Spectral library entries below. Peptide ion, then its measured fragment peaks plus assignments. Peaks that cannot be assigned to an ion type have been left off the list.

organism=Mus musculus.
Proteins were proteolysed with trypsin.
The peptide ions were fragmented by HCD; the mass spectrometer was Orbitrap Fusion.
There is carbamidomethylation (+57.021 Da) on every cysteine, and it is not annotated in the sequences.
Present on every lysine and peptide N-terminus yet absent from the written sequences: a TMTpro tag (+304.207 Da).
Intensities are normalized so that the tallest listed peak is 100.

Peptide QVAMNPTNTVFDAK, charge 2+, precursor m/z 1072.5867
[
305.2155/41 cleaved tag
405.2799/39 a1
433.2747/98 b1
451.3216/88 y1
504.3495/21 a2
522.3602/100 y2
532.3439/56 b2
603.3806/98 b3
734.4231/49 b4
784.4560/64 y4
848.4647/85 b5
1296.7141/29 y9
1297.7257/37 y9 isotope
]
Chance of being right: 0.99

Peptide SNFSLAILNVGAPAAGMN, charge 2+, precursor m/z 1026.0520
[
104.0531/6 Imm-M
120.0811/11 Imm-F
141.1026/9 internal AP-CO
169.0976/22 internal AP
226.1196/6 internal GAP
228.1345/9 internal LN
240.1348/28 internal APA
260.1070/8 internal AGM
264.1016/10 y2
297.1566/23 internal GAPA
392.1610/12 y4
428.1976/17 internal PAAGM
506.2918/10 b2
543.2234/8 y6-NH3
560.2513/57 y6
653.3597/13 b3
722.3823/15 b4-H2O
740.3913/25 b4
853.4769/39 b5
924.5140/100 b6
1009.6070/17 a7
1037.5972/65 b7
1150.6835/17 b8
1264.7225/19 b9
1363.7858/11 b10
1420.8124/14 b11
1491.8580/8 b12
]
Chance of being right: 0.99

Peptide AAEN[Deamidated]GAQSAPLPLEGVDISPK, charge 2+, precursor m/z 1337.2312
[
305.2176/18 cleaved tag
376.2532/23 b1
548.3751/100 y2
635.4054/42 y3
691.3585/55 b4
819.4292/26 b6
863.5147/23 y5
947.4813/23 b7
1034.5084/35 b8
1087.5405/27 b9-H2O
1105.5437/37 b9
1315.6689/22 b11
]
Chance of being right: 0.98